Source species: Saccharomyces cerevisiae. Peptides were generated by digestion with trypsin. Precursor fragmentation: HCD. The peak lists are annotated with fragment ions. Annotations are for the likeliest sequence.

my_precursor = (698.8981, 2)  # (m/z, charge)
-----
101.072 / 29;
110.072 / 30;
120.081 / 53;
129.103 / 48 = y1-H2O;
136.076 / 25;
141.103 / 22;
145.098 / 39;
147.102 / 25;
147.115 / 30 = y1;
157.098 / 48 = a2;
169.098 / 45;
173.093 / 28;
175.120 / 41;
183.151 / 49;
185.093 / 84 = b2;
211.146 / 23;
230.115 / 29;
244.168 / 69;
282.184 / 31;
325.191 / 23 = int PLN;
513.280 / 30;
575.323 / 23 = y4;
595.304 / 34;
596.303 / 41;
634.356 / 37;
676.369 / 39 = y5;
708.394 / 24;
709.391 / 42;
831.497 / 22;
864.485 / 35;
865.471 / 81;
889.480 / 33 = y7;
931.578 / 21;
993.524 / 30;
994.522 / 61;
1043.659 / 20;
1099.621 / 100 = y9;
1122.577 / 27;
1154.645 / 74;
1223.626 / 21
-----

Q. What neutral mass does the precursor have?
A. 1395.782 Da. Working: subtract the proton mass 1.00728 from the m/z, then multiply by 2.

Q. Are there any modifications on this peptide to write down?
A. None.

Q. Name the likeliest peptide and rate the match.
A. SPIPLNVTIWEK
ID confidence: 99%
Alternative assignments: none close

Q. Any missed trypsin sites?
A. Zero missed sites.

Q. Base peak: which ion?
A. The peak at m/z 1099.621 is the ion y9, which here means the last 9 residues (PLNVTIWEK), charge 1+.